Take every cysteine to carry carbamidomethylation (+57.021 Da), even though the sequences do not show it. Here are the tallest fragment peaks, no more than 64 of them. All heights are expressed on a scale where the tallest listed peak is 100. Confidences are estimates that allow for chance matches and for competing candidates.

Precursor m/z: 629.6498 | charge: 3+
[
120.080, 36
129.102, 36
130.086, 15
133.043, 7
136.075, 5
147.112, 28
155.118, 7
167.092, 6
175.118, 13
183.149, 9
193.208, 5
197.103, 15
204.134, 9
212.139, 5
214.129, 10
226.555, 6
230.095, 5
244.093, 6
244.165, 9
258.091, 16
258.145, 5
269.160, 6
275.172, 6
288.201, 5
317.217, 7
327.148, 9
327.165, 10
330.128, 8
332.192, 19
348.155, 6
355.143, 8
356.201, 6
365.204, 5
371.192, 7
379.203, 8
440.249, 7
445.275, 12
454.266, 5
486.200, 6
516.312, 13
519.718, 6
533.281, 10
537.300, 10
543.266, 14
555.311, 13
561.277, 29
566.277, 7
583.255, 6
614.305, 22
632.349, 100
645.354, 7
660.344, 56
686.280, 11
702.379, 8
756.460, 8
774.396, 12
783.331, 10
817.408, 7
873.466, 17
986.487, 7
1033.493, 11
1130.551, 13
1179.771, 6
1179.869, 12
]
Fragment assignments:
147.112 → y1 +K
275.172 → y2 +Q
332.192 → y3 +G
445.275 → y4 +L
516.312 → y5 +A
645.354 → y6 +E
774.396 → y7 +E
873.466 → y8 +V
1033.493 → y9 +C
1130.551 → y10 +P
614.305 → y11(2+) +P
214.129 → b2 +GR
561.277 → b5 +PYS
660.344 → b6 +V
379.203 → b7(2+) +P
129.102 → y1-H2O
130.086 → y1-NH3
258.145 → y2-NH3
197.103 → b2-NH3
543.266 → b5-H2O
533.281 → a5
632.349 → a6
330.128 → int(EEA)
348.155 → int(PYS)
355.143 → int(PPC)
371.192 → int(EALG)
486.200 → int(PCVE)
583.255 → int(PPCVE)
686.280 → int(PCVEEA)
133.043 → imm. C(cam)
136.075 → imm. Y
Peptide call: GRPYSVPPCVEEALGQK 0.99
Mods: only the fixed ones
Formula: C82H131N23O26S
Calculated monoisotopic mass: 1885.9356 Da
Intensity explained: 64%
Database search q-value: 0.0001
Source protein: Condensin-2 complex subunit H2 (NCAPH2, Q6IBW4)
Observed mass: 1885.928 Da

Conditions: The sample derives from Homo sapiens. Recorded for this sample: strain: OCI-AML5; material: cells. Enzymatic digestion was performed using trypsin. Spectra were recorded on Q Exactive HF using HCD fragmentation.